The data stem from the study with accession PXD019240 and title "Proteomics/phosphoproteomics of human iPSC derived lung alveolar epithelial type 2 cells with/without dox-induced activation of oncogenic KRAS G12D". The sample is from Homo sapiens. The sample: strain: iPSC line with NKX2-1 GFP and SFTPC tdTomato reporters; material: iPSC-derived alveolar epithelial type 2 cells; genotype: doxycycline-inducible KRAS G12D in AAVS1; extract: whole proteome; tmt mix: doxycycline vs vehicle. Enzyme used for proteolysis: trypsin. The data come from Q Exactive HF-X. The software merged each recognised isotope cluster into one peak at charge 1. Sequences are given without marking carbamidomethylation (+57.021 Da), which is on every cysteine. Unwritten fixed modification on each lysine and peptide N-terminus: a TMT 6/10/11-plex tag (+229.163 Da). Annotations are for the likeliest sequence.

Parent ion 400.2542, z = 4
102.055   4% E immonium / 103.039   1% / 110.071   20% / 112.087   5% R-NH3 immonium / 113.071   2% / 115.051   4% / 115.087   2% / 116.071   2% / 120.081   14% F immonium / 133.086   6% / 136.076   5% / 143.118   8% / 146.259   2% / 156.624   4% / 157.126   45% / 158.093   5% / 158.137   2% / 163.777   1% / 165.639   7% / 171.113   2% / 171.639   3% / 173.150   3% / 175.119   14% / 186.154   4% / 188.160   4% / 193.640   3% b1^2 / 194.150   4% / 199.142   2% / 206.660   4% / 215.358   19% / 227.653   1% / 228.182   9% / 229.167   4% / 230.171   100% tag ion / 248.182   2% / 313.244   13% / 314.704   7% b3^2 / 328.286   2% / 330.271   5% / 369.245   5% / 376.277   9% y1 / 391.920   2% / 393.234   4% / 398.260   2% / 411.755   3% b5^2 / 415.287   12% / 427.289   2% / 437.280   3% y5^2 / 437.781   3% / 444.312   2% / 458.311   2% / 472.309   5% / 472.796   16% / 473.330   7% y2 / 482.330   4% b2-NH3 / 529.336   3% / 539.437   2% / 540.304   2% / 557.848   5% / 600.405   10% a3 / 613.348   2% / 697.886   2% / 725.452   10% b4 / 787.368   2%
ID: RLEPPFRPK [confident]
Calculated monoisotopic mass: 1596.9870 Da
Error: +0.4 ppm
Intensity explained: 39%
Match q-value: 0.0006
From protein: Protein kinase C delta type (PRKCD, Q05655)
Residues: 615-623
Species: Homo sapiens